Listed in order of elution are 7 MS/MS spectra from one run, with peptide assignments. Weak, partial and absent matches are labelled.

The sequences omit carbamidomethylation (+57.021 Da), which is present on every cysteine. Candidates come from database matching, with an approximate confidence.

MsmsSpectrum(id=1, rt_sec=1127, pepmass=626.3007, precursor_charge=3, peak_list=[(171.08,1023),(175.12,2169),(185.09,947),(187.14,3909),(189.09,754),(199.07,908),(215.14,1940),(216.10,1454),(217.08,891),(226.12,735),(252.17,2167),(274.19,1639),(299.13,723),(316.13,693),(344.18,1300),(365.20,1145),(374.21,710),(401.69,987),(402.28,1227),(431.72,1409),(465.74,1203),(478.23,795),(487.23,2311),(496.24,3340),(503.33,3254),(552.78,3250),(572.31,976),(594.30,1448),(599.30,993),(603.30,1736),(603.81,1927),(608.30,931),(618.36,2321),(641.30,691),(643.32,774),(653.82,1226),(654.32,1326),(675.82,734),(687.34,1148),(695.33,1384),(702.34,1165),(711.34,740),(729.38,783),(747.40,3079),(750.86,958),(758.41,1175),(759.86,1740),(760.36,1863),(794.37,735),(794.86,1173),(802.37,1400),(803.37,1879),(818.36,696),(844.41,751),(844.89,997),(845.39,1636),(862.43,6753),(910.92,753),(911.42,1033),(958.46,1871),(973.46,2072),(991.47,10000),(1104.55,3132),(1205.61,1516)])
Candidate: none found
Precursor neutral mass: 1875.880 Da

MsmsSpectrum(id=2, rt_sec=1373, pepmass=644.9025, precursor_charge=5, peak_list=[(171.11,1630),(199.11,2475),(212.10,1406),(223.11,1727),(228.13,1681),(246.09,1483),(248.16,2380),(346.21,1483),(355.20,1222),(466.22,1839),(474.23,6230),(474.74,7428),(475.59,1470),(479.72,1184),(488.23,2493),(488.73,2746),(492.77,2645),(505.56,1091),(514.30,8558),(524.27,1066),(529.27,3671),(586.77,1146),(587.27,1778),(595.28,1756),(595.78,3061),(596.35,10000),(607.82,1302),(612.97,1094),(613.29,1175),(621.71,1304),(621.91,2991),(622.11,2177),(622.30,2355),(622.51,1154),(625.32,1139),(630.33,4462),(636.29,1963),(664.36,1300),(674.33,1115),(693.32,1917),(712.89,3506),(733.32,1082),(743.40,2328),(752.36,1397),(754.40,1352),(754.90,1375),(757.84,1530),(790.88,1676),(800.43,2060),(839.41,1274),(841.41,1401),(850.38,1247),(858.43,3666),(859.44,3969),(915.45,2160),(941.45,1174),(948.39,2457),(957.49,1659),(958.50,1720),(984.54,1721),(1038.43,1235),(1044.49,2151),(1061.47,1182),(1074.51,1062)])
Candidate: TPNHDGGKHTEPNETT[Phospho]PLTEPEKGPVETK (confidence 0.80); alternatively TPNHDGGKHTEPNET[Phospho]TPLTEPEKGPVETK (confidence 0.05)
The peaks do not settle the modification site.
Species: Mus musculus
Precursor neutral mass: 3219.476 Da
Annotated peaks, taking the likeliest candidate:
ion	m/z
y(13)++	712.89
y(9)++	492.77
b(2)	199.11
y(2)	248.16
b(12)++	636.29
b(13)++	693.32
y(9)	984.54
a(2)	171.11
b(14)++	757.84
y(13)+++	475.59
y(11)++	607.82
y(12)++	664.36
b(14)+++	505.56

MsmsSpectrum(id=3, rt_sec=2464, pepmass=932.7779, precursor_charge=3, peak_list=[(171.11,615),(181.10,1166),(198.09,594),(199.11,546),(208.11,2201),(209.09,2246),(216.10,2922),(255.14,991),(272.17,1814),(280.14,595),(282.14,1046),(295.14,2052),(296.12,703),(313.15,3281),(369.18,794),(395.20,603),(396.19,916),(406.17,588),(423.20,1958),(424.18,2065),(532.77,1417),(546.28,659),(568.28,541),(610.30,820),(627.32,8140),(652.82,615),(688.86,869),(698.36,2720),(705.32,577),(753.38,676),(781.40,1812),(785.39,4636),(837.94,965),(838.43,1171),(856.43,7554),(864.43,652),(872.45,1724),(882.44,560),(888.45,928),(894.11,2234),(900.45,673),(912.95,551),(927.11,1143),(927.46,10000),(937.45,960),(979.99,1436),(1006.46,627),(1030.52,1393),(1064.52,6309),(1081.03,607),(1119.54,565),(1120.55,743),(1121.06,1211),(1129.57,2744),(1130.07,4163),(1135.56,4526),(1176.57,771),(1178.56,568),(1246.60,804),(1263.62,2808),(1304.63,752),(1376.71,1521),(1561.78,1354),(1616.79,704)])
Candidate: QPSQPTTSQS[Phospho]LGQLQAHAASAPGSNPR (confidence 0.85); alternatively QPSQPTTS[Phospho]QSLGQLQAHAASAPGSNPR (confidence 0.15)
The peaks do not settle the modification site.
Explained intensity: 83%
Precursor neutral mass: 2795.312 Da
Annotated peaks, taking the likeliest candidate:
ion	m/z
y(10)	927.46
y(6)	627.32
y(9)	856.43
y(11)	1064.52
y(8)	785.39
y(12)	1135.56
y(23)-H3PO4++ 13C	1130.07
b(3)	313.15
int SQ	216.10
y(13)	1263.62
y(23)-H3PO4++	1129.57
y(7)	698.36
b(2)-NH3	209.09
b(2)-H2O	208.11
b(4)-NH3	424.18
b(3)-H2O	295.14
b(4)-H2O	423.20
y(2)	272.17
y(16)++	781.40
y(18)-H3PO4++	872.45
y(14)	1376.71
y(20)-H3PO4++	979.99
y(11)++	532.77
y(21)-H3PO4++	1030.52
y(16)	1561.78
int PT-H2O	181.10
parent-NH3+++	927.11
y(2)-NH3	255.14
y(17)++	837.94
y(14)++	688.86
y(6)-NH3	610.30
y(13)-NH3	1246.60
b(3)-NH3	296.12
b(19)++	1006.46
int LG	171.11
y(22)-H3PO4++	1081.03
int AHA	280.14
int SQ-H2O	198.09
y(23)++	1178.56
int PT	199.11
y(12)++	568.28

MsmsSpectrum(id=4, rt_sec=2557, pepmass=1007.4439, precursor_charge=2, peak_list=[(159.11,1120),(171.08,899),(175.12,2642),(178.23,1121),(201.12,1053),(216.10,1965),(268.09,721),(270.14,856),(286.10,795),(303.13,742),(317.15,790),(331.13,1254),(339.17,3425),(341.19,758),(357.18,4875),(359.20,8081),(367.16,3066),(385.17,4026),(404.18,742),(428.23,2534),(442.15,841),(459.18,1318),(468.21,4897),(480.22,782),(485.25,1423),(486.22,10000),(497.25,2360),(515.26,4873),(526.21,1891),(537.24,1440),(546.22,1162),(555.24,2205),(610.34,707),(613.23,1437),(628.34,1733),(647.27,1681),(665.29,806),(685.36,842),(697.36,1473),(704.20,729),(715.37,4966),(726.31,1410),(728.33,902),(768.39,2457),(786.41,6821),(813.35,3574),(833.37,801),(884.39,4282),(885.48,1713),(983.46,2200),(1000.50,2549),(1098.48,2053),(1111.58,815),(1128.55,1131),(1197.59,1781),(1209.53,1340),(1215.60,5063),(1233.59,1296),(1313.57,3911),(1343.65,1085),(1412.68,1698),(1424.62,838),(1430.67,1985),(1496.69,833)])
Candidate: [Gln->pyro-Glu]-QSSVTSQSQDVASLSS[Phospho]PSR (confidence 0.95)
Explained intensity: 78%
Species: Mus musculus
Precursor neutral mass: 2012.873 Da
Annotated peaks:
ion	m/z
b(5)	486.22
y(3)	359.20
y(8)-H3PO4	786.41
y(12)-H3PO4	1215.60
y(7)-H3PO4	715.37
b(5)-H2O	468.21
a(4)	357.18
y(5)-H3PO4	515.26
y(8)	884.39
b(4)	385.17
y(12)	1313.57
y(7)	813.35
b(4)-H2O	367.16
y(1)	175.12
y(10)-H3PO4	1000.50
y(4)-H3PO4	428.23
b(6)-H2O	555.24
y(9)	983.46
y(10)	1098.48
y(14)-H3PO4	1430.67
int SQ	216.10
y(4)	526.21
y(6)-H3PO4	628.34
y(9)-H3PO4	885.48
y(5)	613.23
y(6)	726.31
y(11)-NH3	1209.53
int QSQD	459.18
int SQD	331.13
y(11)-H3PO4	1128.55
y(13)-H3PO4	1343.65
int VT	201.12
a(2)	171.08
y(13)-NH3	1424.62
b(3)	286.10
int TSQ	317.15
y(3)-H2O	341.19
int TSQS	404.18
int SQS	303.13
b(3)-H2O	268.09

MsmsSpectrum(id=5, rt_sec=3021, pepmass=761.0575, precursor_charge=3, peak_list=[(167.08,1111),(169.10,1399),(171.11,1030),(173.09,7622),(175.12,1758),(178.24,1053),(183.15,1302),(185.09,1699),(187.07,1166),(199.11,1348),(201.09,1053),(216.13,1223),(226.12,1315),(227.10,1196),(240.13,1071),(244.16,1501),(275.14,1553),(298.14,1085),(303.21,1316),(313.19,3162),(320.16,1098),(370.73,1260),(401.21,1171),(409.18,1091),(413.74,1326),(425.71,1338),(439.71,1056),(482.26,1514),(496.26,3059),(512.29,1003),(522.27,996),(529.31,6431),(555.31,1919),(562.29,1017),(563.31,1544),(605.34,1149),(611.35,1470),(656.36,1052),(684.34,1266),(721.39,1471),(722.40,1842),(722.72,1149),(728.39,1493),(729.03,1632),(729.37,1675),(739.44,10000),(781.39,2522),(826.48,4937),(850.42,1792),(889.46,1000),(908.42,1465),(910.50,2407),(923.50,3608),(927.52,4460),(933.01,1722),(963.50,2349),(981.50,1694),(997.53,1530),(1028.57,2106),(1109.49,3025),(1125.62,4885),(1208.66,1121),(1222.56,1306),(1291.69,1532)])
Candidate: TAFPSKLETT[Phospho]PTTSPLPERK (confidence 0.90); alternatively TAFPSKLET[Phospho]TPTTSPLPERK (confidence 0.05)
The peaks do not settle the modification site.
Explained intensity: 53%
Species: Mus musculus
Precursor neutral mass: 2280.151 Da
Annotated peaks, taking the likeliest candidate:
ion	m/z
y(6)	739.44
b(2)	173.09
y(4)	529.31
y(7)	826.48
y(10)	1125.62
y(8)	927.52
y(5)-NH3++	313.19
y(8)-NH3	910.50
y(9)	1028.57
int PSKLE	555.31
int PS	185.09
y(17)++	981.50
y(10)++	563.31
parent-H3PO4+++	728.39
int PT	199.11
y(7)++	413.74
y(2)	303.21
int SK	216.13
int PE	227.10
y(11)-H3PO4	1208.66
int PS-H2O	167.08
b(3)	320.16
int PT-CO	171.11
y(4)-NH3	512.29
y(15)++	889.46

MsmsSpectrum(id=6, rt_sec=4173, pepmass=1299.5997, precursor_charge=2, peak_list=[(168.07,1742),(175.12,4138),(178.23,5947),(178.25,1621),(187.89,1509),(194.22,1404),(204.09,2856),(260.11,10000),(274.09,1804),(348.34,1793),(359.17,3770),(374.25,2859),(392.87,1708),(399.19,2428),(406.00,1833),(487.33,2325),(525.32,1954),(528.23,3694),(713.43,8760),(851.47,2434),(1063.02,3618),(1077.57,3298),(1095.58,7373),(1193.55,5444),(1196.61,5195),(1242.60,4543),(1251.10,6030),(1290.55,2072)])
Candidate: MQVPTAEEMSSLTPESS[Phospho]PELAKR (confidence 0.80); alternatively MQVPTAEEMSSLTPES[Phospho]SPELAKR (confidence 0.05)
The peaks do not settle the modification site.
Species: Mus musculus
Precursor neutral mass: 2597.185 Da
Annotated peaks, taking the likeliest candidate:
ion	m/z
b(2)	260.11
y(6)	713.43
y(10)-H3PO4	1095.58
y(10)	1193.55
y(1)	175.12
b(3)	359.17
int PTAEE	528.23
y(3)	374.25
int PTAE	399.19
y(4)	487.33

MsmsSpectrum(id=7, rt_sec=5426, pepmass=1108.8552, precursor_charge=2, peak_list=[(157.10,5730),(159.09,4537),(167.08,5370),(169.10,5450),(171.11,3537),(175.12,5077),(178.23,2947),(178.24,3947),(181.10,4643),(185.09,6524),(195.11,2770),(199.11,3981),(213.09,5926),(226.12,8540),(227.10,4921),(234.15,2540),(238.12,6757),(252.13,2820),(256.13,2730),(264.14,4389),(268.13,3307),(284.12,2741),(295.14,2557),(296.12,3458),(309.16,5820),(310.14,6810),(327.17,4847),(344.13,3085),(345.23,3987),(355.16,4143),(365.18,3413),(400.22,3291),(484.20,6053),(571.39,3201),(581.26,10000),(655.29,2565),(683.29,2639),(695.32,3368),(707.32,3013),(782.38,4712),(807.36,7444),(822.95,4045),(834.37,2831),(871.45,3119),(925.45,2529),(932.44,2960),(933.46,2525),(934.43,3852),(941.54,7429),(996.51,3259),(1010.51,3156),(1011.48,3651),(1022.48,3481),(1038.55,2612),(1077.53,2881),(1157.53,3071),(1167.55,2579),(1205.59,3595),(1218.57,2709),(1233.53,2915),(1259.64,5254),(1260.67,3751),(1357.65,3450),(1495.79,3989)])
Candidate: unknown
Precursor neutral mass: 2215.696 Da

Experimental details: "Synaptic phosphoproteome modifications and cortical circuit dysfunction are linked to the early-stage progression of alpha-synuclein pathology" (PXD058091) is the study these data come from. The analysed material came from Mus musculus. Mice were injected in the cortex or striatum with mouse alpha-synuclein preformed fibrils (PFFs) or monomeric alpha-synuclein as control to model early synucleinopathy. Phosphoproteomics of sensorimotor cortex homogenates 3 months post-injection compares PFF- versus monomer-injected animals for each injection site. Cortex homogenized in ammonium bicarbonate with inhibitors, acetone precipitated, reduced/alkylated (iodoethanol), barocycler trypsin digestion, C18 desalting, PolyMAC phosphopeptide enrichment; nanoLC C18 160-min gradient, Orbitrap Fusion Lumos DDA HCD. Experimental condition: strain: C57; material: sensorimotor cortex homogenate; treatment: alpha-synuclein preformed fibrils; time: 3 months post-injection; extract: phosphopeptide enrichment (PolyMAC). The protein sample was treated with trypsin for digestion. Recorded with HCD fragmentation (instrument: Orbitrap Fusion Lumos).